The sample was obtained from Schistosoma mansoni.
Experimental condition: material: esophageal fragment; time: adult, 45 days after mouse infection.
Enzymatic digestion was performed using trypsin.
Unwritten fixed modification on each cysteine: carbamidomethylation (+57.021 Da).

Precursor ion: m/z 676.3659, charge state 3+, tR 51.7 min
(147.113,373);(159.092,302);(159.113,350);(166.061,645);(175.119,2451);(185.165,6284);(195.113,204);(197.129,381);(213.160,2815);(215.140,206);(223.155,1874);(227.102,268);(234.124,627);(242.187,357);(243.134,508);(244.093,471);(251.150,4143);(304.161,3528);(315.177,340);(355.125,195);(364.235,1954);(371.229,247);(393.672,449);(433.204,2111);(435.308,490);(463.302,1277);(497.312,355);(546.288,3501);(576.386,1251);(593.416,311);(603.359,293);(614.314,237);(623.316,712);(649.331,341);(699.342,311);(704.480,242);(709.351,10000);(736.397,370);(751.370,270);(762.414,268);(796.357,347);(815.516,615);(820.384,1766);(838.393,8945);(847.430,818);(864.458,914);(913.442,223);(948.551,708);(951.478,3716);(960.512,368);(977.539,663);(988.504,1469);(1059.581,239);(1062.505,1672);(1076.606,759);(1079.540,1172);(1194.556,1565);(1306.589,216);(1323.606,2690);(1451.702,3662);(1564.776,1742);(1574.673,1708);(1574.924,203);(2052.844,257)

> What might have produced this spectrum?
VILHLKEDQLEYLEER
Confidence: 99%

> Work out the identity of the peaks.
m/z 175.12: y1
m/z 185.17: a2
m/z 213.16: b2
m/z 215.14: int LE-CO
m/z 223.16: int LH-CO
m/z 242.19: int LK
m/z 243.13: int LE
m/z 244.09: int DQ
m/z 251.15: int LH
m/z 304.16: y2
m/z 364.24: int ILH
m/z 371.23: int LKE
m/z 433.20: y3
m/z 435.31: a4
m/z 463.30: b4
m/z 546.29: y4
m/z 576.39: b5
m/z 704.48: b6
m/z 709.35: y5
m/z 815.52: b7-H2O
m/z 820.38: y6-H2O
m/z 838.39: y6
m/z 948.55: b8
m/z 951.48: y7
m/z 1059.58: b9-NH3
m/z 1062.51: y8-NH3
m/z 1076.61: b9
m/z 1079.54: y8
m/z 1194.56: y9
m/z 1306.59: y10-NH3
m/z 1323.61: y10
m/z 1451.70: y11
m/z 1564.78: y12